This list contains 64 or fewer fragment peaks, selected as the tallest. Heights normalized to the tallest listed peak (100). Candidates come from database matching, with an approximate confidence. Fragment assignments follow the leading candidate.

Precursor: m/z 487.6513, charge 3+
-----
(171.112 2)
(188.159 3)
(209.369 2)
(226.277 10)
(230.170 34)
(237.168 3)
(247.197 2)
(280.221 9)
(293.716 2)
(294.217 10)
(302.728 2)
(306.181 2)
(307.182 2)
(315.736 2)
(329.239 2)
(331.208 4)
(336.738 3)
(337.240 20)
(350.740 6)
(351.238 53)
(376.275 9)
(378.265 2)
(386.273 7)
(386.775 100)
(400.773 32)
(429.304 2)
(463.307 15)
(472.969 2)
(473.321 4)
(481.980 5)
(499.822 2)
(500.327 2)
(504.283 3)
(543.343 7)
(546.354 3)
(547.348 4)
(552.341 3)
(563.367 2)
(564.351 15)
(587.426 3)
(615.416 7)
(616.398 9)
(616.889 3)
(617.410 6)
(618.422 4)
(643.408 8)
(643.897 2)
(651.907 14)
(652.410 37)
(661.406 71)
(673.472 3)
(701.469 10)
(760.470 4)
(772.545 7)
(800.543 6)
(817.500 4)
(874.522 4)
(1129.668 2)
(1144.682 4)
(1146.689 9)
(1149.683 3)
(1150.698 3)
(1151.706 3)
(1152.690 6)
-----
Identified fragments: y4 = 661.406 | b2++ = 351.238 | whole tag = 230.170 | b3++ = 400.773 | y2 = 463.307 | y3 = 564.351 | b1++ = 294.217 | b2 = 701.469 | y1 = 376.275 | a3 = 772.545 | b6++ = 543.343 | b3 = 800.543 | parent-NH3+++ = 481.980 | y4++ = 331.208 | y5 = 760.470 | y6 = 874.522 | b1 = 587.426 | a2 = 673.472 | b5++ isotope = 500.327 | b5++ = 499.822
Candidates, best first:
- [+229.1629]-K[+229.1629]NVPTSK[+229.1629]	0.99
Formula: C57[13C]12H120N13[15N]3O17 | Theoretical neutral mass: 1459.9331 Da | Mass error: -0.7 ppm | Explained intensity: 47% | Source protein: Small ribosomal subunit protein uS9m (MRPS9, P82933) | Taxon: Homo sapiens | Order taken from the database: none

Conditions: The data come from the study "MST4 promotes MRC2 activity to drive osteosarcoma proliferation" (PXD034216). Sample organism: Homo sapiens. The sample: strain: SaOS-2; material: osteosarcoma cells; tmt mix: MST4 overexpression and empty vector control, three replicates each. Enzyme: trypsin. Recorded with HCD fragmentation (instrument: Orbitrap Fusion).